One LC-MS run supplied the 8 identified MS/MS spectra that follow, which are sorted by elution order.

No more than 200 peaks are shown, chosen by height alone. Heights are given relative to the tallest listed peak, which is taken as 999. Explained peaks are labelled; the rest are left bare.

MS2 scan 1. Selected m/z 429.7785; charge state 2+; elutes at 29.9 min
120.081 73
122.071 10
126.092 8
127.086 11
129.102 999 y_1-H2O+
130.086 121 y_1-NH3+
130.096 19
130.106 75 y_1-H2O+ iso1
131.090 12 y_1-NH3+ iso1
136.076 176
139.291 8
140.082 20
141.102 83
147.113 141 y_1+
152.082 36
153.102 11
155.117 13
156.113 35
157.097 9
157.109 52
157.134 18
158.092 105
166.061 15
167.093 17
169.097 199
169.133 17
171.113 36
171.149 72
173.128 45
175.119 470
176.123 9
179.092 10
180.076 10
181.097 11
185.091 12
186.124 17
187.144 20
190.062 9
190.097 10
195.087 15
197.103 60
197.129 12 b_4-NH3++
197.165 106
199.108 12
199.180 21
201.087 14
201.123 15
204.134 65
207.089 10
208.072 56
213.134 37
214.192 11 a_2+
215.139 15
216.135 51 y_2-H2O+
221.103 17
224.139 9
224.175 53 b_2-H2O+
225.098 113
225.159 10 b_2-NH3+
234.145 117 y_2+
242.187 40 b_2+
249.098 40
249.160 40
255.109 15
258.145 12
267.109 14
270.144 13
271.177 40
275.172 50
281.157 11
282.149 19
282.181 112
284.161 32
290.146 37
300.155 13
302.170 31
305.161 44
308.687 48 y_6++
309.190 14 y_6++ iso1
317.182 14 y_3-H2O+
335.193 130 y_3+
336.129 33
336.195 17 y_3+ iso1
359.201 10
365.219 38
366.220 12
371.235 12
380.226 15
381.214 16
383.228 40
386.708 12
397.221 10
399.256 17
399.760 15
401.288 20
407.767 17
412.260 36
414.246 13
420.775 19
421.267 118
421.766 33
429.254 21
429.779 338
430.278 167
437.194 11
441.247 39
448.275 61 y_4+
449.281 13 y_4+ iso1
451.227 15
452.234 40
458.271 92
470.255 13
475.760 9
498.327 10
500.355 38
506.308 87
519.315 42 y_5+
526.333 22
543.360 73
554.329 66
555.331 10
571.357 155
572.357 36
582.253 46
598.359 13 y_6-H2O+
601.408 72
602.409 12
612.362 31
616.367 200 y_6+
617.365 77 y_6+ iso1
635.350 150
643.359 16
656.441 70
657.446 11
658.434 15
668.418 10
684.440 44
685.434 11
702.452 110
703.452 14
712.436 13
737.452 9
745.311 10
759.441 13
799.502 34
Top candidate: KIPALTSK at M+1 [0.98]
Likely also present: RTTVLIR, charge 2, m/z 429.78; its peaks: 175.119 is y_1+; 359.201 is b_3+; 401.288 is y_3+; 458.271 is b_4+; 500.355 is y_4+; 571.357 is b_5+; 601.408 is y_5+; 684.440 is b_6+; 702.452 is y_6+

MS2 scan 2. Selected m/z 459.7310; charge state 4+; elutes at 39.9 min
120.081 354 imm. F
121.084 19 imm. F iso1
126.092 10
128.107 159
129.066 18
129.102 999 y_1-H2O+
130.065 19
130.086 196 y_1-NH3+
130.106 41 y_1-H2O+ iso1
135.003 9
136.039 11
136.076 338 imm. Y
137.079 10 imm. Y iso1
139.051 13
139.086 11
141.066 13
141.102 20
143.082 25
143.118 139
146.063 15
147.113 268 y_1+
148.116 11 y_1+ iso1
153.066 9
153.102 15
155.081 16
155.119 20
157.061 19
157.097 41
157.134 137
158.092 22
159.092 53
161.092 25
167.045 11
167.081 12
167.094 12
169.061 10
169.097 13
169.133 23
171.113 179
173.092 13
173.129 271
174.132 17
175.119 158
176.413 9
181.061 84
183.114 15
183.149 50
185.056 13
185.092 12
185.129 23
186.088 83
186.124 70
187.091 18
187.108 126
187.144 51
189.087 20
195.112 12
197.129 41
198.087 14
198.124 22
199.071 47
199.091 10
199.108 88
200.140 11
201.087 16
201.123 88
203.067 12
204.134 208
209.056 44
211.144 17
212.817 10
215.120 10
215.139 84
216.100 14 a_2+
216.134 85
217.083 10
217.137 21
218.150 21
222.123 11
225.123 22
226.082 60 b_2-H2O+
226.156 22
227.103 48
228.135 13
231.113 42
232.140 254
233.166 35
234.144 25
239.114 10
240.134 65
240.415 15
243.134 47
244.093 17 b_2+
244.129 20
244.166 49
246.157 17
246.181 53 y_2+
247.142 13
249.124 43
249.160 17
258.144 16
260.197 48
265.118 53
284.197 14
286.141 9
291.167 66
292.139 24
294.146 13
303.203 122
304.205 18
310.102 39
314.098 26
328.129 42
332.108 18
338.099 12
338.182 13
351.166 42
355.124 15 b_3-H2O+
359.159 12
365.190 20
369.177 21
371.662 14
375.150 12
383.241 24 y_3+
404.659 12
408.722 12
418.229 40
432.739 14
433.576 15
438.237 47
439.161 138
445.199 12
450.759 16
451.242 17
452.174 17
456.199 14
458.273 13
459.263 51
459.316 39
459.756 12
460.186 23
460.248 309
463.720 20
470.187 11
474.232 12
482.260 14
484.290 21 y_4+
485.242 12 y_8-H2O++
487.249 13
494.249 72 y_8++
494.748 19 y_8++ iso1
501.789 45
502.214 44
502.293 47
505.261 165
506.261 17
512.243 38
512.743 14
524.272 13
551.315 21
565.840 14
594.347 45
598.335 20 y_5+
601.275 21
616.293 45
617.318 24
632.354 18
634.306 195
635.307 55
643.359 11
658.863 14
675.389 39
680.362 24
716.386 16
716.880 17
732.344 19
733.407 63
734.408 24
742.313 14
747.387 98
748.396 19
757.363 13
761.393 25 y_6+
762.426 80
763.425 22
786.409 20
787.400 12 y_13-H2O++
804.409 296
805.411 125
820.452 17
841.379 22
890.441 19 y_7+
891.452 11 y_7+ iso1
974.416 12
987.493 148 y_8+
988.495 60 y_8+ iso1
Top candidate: ENEFLSKPEYNTHVK at M+1 [0.98]

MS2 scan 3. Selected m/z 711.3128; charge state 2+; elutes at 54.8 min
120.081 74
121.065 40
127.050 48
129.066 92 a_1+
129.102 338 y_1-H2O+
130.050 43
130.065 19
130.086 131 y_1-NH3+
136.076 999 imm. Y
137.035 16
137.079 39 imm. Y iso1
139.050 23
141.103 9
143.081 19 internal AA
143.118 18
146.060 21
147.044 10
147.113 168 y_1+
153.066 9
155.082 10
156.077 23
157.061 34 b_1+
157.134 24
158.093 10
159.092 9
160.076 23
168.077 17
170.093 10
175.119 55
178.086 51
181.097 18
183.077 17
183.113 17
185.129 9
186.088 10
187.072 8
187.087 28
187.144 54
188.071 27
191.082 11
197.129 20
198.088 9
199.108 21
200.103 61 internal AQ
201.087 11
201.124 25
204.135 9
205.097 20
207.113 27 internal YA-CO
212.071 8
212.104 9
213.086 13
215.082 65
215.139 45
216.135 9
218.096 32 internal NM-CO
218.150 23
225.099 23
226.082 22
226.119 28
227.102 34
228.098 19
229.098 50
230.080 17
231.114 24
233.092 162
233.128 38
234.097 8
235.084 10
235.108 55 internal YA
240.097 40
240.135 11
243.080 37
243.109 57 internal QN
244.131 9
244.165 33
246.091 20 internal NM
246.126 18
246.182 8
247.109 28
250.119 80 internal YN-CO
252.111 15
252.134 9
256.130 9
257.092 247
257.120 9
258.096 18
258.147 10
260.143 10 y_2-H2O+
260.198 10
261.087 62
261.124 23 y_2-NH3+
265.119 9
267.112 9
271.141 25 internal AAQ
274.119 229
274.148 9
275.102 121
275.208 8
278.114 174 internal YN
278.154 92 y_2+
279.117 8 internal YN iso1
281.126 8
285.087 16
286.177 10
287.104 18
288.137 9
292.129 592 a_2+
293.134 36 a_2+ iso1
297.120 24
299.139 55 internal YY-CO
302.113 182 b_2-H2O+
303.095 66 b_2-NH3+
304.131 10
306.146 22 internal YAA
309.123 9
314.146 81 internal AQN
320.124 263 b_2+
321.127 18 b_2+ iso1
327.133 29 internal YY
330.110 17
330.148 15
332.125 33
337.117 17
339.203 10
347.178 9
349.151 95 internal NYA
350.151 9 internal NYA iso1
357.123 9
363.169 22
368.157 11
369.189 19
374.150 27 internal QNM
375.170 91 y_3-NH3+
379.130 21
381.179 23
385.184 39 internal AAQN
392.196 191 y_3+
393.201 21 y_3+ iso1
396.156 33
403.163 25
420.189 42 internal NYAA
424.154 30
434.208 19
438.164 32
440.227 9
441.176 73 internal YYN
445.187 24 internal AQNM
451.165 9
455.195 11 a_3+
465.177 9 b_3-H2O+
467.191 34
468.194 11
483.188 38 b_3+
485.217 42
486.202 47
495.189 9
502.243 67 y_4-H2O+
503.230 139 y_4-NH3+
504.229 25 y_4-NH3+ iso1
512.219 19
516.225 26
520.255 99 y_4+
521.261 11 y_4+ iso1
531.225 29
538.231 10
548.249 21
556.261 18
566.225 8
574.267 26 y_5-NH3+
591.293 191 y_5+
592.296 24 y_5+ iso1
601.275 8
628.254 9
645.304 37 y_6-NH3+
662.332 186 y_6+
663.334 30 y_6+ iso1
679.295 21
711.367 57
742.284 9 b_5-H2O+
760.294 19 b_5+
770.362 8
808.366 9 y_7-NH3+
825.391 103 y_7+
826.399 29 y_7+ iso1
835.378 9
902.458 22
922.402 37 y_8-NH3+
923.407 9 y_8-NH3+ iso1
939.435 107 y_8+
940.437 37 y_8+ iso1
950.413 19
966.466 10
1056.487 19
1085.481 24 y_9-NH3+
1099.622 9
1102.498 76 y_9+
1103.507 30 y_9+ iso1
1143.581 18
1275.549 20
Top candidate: [+42.0106]-NYYNYAAQNMK [0.85]; or another sequence or form [0.15]

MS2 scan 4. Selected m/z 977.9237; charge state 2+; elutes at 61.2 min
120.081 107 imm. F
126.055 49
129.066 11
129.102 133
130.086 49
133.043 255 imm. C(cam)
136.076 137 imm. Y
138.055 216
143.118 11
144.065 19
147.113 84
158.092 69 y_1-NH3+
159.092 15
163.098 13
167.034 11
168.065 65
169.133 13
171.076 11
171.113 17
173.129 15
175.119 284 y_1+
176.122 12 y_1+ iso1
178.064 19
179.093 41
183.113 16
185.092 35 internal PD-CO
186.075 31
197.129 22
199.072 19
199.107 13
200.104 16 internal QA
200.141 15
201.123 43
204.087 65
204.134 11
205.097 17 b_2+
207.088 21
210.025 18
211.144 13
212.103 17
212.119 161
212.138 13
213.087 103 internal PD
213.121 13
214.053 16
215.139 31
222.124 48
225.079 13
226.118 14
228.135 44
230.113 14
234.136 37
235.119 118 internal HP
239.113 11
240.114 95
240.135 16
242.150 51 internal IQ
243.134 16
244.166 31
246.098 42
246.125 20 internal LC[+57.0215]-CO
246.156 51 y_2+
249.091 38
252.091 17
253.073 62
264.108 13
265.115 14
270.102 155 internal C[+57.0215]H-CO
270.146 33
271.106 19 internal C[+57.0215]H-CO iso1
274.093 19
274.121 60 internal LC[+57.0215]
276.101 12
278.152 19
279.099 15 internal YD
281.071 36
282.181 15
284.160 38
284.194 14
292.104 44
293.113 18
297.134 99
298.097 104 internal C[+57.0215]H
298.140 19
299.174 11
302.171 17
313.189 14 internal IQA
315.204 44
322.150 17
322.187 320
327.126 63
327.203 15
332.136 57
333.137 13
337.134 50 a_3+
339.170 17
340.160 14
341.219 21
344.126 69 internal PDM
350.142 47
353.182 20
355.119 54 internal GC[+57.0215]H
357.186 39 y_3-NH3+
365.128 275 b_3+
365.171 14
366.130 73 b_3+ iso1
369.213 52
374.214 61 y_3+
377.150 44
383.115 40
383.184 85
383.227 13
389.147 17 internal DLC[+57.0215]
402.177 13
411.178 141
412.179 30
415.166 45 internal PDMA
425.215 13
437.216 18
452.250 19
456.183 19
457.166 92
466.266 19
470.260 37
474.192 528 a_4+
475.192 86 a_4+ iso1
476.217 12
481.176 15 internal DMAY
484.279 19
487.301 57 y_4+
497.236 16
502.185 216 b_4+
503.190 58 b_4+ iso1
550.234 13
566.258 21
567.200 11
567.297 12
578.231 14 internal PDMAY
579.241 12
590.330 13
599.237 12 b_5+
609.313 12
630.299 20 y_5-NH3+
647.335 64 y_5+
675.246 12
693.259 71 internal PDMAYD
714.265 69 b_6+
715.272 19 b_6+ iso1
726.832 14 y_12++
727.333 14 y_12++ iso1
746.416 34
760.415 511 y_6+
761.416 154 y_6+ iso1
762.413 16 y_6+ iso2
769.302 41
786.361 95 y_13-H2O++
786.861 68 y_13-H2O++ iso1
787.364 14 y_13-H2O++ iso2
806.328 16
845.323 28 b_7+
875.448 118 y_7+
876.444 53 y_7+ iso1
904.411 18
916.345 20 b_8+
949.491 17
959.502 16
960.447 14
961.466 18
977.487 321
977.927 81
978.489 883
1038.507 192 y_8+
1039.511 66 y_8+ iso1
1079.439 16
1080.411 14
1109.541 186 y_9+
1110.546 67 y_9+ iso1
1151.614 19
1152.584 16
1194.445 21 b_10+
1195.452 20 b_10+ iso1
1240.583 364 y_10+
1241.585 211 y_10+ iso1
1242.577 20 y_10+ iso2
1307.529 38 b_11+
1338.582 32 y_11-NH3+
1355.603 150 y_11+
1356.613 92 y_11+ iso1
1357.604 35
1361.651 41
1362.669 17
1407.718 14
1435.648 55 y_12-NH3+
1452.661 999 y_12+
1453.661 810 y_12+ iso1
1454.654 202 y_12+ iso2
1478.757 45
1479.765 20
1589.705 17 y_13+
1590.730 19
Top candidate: FGC[+57.0215]HPDMAYDLC[+57.0215]IQAR at M+1 [0.99]

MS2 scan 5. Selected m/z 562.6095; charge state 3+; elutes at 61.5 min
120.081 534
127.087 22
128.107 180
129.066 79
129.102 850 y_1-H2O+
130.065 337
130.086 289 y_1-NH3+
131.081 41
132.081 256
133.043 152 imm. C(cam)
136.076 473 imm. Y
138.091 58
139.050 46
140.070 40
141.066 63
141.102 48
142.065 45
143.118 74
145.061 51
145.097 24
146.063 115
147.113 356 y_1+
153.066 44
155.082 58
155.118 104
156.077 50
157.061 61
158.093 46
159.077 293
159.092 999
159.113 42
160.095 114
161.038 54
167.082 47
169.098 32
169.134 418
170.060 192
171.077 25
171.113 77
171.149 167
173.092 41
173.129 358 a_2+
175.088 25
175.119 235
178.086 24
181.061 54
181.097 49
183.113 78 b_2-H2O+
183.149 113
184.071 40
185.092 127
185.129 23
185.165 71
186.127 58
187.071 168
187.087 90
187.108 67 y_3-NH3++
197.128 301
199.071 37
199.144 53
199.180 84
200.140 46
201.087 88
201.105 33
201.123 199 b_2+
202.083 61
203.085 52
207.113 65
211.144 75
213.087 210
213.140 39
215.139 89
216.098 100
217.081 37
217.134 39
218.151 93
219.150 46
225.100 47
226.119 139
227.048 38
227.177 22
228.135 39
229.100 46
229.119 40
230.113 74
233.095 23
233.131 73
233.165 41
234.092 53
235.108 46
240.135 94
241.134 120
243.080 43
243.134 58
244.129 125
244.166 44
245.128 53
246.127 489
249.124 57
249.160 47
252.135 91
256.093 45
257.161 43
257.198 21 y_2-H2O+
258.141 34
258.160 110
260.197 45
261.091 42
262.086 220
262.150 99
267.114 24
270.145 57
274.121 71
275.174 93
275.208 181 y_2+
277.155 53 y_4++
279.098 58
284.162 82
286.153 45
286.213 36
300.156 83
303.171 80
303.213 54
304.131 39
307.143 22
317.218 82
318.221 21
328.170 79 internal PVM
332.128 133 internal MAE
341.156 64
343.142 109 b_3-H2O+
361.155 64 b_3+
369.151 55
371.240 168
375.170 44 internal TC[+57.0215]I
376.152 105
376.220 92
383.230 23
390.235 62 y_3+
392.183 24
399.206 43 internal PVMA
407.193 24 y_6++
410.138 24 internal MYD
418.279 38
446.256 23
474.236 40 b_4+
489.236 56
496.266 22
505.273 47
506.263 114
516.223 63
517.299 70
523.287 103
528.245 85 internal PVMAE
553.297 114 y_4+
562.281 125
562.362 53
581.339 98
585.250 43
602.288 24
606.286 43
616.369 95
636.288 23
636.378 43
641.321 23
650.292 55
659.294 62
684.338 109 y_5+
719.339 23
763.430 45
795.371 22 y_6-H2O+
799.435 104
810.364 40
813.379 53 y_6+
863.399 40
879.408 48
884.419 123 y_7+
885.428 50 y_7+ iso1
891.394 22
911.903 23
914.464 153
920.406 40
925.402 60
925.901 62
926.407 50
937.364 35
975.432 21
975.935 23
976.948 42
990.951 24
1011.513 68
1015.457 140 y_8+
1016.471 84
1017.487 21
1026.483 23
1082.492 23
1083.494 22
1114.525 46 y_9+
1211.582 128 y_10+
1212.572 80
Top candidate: VTC[+57.0215]IPVMAEMYDKK at M+1 [0.99]

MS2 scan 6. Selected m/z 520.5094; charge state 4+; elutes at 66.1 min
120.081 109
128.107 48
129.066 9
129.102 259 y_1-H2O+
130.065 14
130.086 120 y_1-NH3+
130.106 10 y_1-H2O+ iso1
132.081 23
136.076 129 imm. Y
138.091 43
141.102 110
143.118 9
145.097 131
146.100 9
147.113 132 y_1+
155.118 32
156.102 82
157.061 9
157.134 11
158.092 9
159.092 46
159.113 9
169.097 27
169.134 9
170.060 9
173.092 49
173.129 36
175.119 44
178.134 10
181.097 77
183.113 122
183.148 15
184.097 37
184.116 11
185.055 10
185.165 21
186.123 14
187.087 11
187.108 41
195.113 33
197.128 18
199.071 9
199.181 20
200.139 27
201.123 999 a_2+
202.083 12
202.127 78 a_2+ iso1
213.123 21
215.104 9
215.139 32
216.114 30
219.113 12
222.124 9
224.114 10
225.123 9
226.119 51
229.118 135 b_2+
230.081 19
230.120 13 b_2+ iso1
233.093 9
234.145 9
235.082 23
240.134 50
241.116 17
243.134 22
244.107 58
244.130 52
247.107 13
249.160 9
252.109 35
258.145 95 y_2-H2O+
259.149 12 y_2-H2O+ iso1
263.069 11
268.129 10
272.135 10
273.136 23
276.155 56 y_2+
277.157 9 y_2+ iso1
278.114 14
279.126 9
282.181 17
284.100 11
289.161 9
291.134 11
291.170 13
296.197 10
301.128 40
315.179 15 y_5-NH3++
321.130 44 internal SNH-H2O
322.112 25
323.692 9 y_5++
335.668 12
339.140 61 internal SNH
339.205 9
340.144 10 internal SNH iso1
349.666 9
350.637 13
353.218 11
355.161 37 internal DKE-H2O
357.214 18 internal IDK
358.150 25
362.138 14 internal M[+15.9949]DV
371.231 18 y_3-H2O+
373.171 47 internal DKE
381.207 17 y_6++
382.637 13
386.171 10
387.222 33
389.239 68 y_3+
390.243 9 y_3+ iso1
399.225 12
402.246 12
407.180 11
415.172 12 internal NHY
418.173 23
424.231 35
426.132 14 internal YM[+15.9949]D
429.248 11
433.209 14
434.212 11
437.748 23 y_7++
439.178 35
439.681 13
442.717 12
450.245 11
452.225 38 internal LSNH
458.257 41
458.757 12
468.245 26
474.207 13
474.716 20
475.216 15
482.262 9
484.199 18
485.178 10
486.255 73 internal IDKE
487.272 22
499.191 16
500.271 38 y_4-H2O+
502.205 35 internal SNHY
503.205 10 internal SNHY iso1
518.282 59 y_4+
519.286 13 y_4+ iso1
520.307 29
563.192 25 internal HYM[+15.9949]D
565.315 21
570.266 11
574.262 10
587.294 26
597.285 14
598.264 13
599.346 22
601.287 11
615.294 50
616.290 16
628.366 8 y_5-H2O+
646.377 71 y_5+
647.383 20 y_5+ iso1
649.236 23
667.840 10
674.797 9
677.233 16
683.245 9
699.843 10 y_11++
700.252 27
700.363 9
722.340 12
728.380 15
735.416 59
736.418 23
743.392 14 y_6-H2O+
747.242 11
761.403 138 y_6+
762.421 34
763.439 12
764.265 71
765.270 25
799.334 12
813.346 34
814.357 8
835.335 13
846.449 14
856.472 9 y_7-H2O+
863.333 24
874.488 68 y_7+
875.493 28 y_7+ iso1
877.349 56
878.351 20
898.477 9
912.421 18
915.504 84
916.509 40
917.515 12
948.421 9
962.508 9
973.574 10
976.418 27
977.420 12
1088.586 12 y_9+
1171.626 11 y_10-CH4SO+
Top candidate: DLLSNHYM[+15.9949]DVIDKEIEK at M+1 [0.95]

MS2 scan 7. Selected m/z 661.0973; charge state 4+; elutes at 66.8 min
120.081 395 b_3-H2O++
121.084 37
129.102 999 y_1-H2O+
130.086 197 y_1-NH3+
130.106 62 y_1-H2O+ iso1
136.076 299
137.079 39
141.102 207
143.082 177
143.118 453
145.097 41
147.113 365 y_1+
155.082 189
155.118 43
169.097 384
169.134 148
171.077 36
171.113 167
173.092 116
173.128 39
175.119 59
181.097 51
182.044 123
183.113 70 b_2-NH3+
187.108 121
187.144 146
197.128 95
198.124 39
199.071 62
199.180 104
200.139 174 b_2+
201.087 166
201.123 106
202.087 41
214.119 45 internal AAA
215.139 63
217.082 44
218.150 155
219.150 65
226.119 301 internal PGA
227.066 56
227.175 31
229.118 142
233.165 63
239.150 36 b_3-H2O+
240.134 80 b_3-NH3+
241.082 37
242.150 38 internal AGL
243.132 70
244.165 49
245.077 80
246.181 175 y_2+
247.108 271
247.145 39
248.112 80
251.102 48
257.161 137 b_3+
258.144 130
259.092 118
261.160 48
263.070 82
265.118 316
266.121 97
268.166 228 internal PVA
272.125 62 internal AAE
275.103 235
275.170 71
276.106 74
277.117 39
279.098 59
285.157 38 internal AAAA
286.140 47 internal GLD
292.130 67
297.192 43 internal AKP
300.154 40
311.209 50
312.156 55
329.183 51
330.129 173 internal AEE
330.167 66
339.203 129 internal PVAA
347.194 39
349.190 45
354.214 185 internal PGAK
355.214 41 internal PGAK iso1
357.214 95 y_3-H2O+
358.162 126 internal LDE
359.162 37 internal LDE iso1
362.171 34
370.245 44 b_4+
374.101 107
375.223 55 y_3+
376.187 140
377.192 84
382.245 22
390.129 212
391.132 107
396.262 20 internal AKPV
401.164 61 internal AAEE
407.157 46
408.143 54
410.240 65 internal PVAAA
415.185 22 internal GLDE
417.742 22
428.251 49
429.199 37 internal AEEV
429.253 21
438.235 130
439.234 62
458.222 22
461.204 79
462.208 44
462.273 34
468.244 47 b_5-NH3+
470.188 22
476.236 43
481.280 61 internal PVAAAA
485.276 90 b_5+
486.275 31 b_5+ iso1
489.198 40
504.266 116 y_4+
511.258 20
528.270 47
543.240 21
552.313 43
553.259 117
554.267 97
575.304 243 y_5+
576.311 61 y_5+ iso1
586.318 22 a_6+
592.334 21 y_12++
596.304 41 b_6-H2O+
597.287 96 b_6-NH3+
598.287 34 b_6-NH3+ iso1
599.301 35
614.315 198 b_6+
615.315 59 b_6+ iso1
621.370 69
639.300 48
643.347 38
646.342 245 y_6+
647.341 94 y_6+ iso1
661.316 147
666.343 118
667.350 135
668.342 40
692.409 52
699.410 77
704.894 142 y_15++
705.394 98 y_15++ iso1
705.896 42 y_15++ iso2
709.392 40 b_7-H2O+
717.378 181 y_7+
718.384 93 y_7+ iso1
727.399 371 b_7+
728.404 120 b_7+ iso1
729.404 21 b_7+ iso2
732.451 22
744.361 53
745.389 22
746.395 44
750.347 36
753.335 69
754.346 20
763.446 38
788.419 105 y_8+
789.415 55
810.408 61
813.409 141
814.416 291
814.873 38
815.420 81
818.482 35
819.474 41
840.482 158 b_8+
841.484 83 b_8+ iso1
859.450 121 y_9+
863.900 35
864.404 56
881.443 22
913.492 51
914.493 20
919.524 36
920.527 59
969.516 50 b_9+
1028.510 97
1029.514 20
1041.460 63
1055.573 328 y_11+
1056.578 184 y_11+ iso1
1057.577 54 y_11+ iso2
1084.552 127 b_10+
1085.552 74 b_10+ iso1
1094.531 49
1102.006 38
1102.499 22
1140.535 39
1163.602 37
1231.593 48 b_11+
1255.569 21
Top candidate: KAGLDELLEDM[+15.9949]PGAKPVAAAAAEEVK at M+2 [0.98]

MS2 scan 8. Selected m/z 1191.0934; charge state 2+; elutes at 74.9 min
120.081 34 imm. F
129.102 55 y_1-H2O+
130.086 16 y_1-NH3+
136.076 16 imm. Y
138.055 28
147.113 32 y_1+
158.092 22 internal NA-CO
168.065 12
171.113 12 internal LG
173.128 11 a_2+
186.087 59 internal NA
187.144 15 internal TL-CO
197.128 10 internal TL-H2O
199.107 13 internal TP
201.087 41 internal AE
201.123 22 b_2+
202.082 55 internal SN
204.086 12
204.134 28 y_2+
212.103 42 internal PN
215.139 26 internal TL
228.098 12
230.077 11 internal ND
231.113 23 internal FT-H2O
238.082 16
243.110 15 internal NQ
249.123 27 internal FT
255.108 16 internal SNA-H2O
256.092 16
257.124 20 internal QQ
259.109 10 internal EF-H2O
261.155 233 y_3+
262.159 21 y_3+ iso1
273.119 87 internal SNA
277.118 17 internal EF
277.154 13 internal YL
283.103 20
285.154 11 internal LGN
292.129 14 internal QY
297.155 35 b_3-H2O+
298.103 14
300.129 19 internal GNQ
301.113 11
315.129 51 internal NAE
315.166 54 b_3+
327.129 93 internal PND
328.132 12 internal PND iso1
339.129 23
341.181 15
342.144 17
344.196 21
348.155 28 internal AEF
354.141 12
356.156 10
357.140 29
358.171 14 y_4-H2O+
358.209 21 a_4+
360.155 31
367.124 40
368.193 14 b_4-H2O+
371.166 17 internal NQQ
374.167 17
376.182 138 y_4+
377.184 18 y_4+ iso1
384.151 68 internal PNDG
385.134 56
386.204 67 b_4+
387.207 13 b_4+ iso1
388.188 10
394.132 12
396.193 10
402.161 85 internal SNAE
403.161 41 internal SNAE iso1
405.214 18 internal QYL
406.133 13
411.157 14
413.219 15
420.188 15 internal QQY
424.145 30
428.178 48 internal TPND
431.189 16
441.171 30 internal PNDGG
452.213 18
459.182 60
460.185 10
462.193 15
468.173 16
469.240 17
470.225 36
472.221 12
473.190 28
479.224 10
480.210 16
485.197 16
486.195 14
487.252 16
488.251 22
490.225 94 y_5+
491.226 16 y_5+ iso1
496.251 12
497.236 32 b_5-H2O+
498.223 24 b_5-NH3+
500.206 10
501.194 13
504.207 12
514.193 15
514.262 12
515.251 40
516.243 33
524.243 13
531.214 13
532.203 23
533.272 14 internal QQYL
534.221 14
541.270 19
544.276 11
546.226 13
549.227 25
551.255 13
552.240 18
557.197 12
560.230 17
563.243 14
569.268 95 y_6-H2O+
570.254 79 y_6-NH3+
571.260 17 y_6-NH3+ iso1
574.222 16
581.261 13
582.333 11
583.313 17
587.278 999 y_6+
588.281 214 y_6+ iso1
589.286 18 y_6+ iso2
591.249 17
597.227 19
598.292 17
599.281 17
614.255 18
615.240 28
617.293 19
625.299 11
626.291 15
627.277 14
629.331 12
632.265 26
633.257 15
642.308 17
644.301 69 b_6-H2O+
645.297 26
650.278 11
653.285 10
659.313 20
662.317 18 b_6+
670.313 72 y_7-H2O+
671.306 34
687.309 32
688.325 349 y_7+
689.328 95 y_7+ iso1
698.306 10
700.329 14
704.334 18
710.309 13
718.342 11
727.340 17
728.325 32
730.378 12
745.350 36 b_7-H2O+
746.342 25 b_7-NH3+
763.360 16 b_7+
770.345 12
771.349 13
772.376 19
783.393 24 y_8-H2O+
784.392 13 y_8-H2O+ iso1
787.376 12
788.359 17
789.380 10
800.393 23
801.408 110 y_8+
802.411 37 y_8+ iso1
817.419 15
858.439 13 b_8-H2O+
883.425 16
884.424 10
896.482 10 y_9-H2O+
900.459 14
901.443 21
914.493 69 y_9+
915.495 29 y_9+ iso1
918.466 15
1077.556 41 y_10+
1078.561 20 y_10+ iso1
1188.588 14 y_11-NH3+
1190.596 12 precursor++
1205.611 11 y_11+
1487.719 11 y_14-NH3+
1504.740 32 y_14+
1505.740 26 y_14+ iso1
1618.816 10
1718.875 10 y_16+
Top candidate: ISNAEFTLGNQQYLLTPNDGGK at M+1 [0.99]

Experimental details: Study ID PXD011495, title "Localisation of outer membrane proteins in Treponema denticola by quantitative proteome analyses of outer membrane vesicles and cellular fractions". Sample source (organism): Treponema denticola ATCC 35405. Experimental condition: strain: ATCC 35405. Enzymatic digestion was performed using trypsin. Note that the instrument was Q Exactive.